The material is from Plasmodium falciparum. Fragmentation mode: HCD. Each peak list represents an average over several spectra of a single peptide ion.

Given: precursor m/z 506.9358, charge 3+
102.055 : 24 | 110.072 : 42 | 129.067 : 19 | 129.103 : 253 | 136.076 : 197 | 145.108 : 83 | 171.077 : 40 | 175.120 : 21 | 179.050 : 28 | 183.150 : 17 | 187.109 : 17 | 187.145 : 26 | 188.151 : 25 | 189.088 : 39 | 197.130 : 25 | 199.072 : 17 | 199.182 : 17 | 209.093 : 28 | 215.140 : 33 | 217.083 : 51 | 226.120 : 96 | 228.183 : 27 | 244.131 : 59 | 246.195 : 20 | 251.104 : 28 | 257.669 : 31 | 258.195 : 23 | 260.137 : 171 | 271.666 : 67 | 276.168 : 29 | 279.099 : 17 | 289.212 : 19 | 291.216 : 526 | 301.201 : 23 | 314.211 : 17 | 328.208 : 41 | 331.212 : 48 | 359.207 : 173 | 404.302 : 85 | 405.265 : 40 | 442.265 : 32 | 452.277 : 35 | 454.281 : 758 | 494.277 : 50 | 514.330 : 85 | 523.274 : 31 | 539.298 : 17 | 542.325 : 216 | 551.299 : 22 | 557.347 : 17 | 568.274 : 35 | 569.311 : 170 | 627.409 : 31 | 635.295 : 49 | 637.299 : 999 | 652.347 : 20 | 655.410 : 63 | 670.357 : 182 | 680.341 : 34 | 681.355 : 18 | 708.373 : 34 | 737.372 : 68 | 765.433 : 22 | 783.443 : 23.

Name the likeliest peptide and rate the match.
(+144.10)-DVYDVLTDYK(+144.10)
Certainty: 99%
Close rivals: -

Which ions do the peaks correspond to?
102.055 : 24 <?> | 110.072 : 42 <?> | 129.067 : 19 <?> | 129.103 : 253 <?> | 136.076 : 197 <imm. Y> | 145.108 : 83 <cleaved tag> | 171.077 : 40 <?> | 175.120 : 21 <?> | 179.050 : 28 <?> | 183.150 : 17 <?> | 187.109 : 17 <?> | 187.145 : 26 <LT-CO internal> | 188.151 : 25 <?> | 189.088 : 39 <TD-CO internal> | 197.130 : 25 <LT-H2O internal> | 199.072 : 17 <TD-H2O internal> | 199.182 : 17 <?> | 209.093 : 28 <?> | 215.140 : 33 <LT internal> | 217.083 : 51 <TD internal> | 226.120 : 96 <?> | 228.183 : 27 <?> | 244.131 : 59 <?> | 246.195 : 20 <?> | 251.104 : 28 <YD-CO internal> | 257.669 : 31 <?> | 258.195 : 23 <?> | 260.137 : 171 <b1> | 271.666 : 67 <?> | 276.168 : 29 <?> | 279.099 : 17 <YD internal> | 289.212 : 19 <?> | 291.216 : 526 <y1> | 301.201 : 23 <?> | 314.211 : 17 <VLT internal> | 328.208 : 41 <?> | 331.212 : 48 <a2> | 359.207 : 173 <b2> | 404.302 : 85 <?> | 405.265 : 40 <?> | 442.265 : 32 <?> | 452.277 : 35 <?> | 454.281 : 758 <y2> | 494.277 : 50 <a3> | 514.330 : 85 <?> | 523.274 : 31 <?> | 539.298 : 17 <?> | 542.325 : 216 <?> | 551.299 : 22 <y3-H2O> | 557.347 : 17 <?> | 568.274 : 35 <?> | 569.311 : 170 <y3> | 627.409 : 31 <?> | 635.295 : 49 <?> | 637.299 : 999 <b4> | 652.347 : 20 <y4-H2O> | 655.410 : 63 <?> | 670.357 : 182 <y4> | 680.341 : 34 <?> | 681.355 : 18 <?> | 708.373 : 34 <?> | 737.372 : 68 <?> | 765.433 : 22 <y5-H2O> | 783.443 : 23 <y5>.